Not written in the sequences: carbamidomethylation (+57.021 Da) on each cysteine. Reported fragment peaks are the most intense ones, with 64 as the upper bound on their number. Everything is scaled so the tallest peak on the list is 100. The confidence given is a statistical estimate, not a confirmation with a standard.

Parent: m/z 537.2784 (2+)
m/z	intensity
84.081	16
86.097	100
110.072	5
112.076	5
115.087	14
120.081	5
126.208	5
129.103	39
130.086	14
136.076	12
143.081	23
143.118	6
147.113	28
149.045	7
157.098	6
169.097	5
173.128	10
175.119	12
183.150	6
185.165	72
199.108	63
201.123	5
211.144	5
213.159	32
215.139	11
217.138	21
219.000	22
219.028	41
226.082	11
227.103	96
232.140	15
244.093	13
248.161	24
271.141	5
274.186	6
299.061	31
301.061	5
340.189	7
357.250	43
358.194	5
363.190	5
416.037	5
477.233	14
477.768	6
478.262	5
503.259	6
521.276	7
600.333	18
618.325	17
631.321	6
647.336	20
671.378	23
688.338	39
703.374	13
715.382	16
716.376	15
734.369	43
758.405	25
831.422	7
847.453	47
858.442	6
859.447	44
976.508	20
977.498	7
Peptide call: PEISGLNDTK
Conf.: 99%
Calculated monoisotopic mass: 1072.5401 Da
Share of listed intensity explained: 41%
Cleavages seen: 7 of 9
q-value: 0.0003
Organism: Drosophila melanogaster
Neutral mass: 1072.542 Da
Order not fixed by the main ion series: P1-E2, G5-L6
Assigned peaks: Imm-K-NH3 (84.081) | Imm-L/I (86.097) | y1-H2O (129.103) | y1-NH3 (130.086) | y1 (147.113) | a2 (199.108) | b2 (227.103) | y2 (248.161) | b3 (340.189) | y3 (363.190) | y4 (477.233) | y6 (647.336) | y7 (734.369) | y8 (847.453)

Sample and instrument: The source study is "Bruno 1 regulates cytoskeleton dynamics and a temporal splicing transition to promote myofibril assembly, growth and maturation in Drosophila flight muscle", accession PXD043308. Source species: Drosophila melanogaster. Experimental condition: material: flight muscle. The protein sample was treated with trypsin for digestion. These are HCD spectra acquired on Q Exactive HF.